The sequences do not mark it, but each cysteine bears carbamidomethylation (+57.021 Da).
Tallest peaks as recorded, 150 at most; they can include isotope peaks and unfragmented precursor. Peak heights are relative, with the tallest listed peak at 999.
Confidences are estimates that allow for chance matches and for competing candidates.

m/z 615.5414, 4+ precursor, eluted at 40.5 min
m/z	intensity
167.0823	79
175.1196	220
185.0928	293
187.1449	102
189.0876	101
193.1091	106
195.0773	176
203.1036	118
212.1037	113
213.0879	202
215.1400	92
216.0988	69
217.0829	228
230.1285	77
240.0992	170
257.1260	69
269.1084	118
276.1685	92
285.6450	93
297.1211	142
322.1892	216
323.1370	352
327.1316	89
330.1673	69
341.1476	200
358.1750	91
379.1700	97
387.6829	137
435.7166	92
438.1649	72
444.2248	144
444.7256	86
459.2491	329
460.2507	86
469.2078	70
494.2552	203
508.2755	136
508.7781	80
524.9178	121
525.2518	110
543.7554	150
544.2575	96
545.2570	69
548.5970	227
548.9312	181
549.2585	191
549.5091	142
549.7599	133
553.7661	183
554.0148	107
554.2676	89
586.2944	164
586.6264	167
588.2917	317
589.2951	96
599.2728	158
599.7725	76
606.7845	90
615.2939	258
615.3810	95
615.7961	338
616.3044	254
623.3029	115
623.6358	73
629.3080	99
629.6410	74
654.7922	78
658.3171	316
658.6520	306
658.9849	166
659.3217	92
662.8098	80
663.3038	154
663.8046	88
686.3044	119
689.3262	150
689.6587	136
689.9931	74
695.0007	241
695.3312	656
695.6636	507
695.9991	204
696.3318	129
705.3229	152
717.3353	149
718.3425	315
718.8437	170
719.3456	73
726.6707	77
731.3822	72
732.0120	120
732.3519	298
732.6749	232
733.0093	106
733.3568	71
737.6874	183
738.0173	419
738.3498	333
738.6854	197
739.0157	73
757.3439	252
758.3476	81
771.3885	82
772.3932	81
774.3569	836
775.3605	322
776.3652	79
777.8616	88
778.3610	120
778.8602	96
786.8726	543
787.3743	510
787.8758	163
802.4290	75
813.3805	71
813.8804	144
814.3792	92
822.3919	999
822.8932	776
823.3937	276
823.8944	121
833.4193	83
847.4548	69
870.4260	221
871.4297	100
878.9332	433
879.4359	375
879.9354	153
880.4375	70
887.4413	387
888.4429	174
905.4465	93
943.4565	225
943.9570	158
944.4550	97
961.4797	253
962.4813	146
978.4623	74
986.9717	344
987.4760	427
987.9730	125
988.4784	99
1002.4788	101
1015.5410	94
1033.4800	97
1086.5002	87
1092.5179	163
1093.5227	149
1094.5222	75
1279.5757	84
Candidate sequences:
  ETQQSEIAHRYNDLGEEHFR | 99%
Monoisotopic mass: 2458.1262 Da | Intensity explained: 54% | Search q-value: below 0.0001
Peaks accounted for: 175.12: y1, 189.09: SE-CO internal, 203.10: a2, 213.09: b2-H2O, 216.10: QS internal, 217.08: SE internal, 230.13: y3++, 257.13: QQ internal, 285.65: y4-H2O++, 322.19: y2, 330.17: SEI internal, 341.15: b3-H2O, 358.18: TQQ internal, 379.17: y6-NH3++, 387.68: y6++, 444.22: y7++, 444.73: y7++ isotope, 459.25: y3, 460.25: y3 isotope, 469.21: b4-H2O, 524.92: y12+++, 525.25: y12+++ isotope, 548.60: y13+++, 548.93: y13+++ isotope, 586.29: y14+++, 586.63: y14+++ isotope, 588.29: y4, 589.30: y4 isotope, 629.31: y15+++, 629.64: y15+++ isotope, 658.32: y16+++, 658.65: y16+++ isotope, 658.98: y16+++ 2nd isotope, 659.32: y16+++ 3rd isotope, 717.34: y5, 718.34: y11++, 718.84: y11++ isotope, 719.35: y11++ 2nd isotope, 774.36: y6, 775.36: y6 isotope, 776.37: y6 2nd isotope, 777.86: b13-H2O++, 778.36: y12-NH3++, 778.86: y12-NH3++ isotope, 786.87: y12++, 787.37: y12++ isotope, 787.88: y12++ 2nd isotope, 813.38: y13-H2O++, 813.88: y13-NH3++, 814.38: y13-NH3++ isotope, 822.39: y13++, 822.89: y13++ isotope, 823.39: y13++ 2nd isotope, 823.89: y13++ 3rd isotope, 878.93: y14++, 879.44: y14++ isotope, 879.94: y14++ 2nd isotope, 880.44: y14++ 3rd isotope, 887.44: y7, 888.44: y7 isotope, 943.46: y15++, 943.96: y15++ isotope, 944.46: y15++ 2nd isotope, 978.46: y16-NH3++, 986.97: y16++, 987.48: y16++ isotope, 987.97: y16++ 2nd isotope, 988.48: y16++ 3rd isotope, 1002.48: y8, 1279.58: y10

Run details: Species sampled: Zalophus californianus. Post-mortem CSF (100 µg protein) lysed in SDS/TEAB, reduced with DTT, alkylated with chloroacetamide, S-Trap trypsin digestion, C18 cleanup; nano-LC C18 65 min gradient on Orbitrap Fusion Lumos, positive mode, DDA with HCD. Experimental condition: material: cerebrospinal fluid; setting: stranded animals in rehabilitation, collected post-mortem. Enzyme: trypsin. Mass spectrometer: Orbitrap Fusion Lumos.